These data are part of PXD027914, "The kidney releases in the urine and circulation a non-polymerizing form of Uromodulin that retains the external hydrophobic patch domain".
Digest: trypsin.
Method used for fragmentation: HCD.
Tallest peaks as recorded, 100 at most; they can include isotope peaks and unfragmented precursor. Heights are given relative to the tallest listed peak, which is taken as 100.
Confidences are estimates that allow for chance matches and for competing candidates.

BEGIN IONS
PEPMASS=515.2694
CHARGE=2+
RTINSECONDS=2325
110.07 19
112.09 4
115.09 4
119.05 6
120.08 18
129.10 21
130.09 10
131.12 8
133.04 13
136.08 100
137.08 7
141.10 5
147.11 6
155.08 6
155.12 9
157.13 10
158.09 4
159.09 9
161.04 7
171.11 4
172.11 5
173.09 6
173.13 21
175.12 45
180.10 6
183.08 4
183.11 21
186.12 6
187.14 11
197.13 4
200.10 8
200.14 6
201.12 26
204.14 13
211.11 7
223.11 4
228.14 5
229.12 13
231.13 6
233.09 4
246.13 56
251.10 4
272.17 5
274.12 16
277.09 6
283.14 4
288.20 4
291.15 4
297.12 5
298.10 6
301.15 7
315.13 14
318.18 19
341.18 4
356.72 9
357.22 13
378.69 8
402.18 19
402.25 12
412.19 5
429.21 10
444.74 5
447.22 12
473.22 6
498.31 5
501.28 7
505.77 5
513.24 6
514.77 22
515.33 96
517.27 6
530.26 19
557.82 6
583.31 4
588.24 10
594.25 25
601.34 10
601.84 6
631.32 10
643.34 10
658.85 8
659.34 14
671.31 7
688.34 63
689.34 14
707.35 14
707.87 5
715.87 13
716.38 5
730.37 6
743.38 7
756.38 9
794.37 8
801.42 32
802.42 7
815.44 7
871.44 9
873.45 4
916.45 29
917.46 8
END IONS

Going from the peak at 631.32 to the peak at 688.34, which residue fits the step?
The difference is 57.02, which corresponds to glycine (G), residue mass 57.02.

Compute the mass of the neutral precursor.
1028.524 Da = 2 × (m/z − 1.00728).

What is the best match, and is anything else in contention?
LDIGNDNIR
P(correct): 99%

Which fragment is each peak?
y1: 175.12
y2: 288.20
y3: 402.25
y4: 517.27
y5: 631.32
y6: 688.34
y7: 801.42
y8: 916.45
b2: 229.12
y1-NH3: 158.09
y6-NH3: 671.31
b2-H2O: 211.11
a2: 201.12
imm(R-NH3): 112.09
y6 M+1: 689.34
y7 M+1: 802.42
y8 M+1: 917.46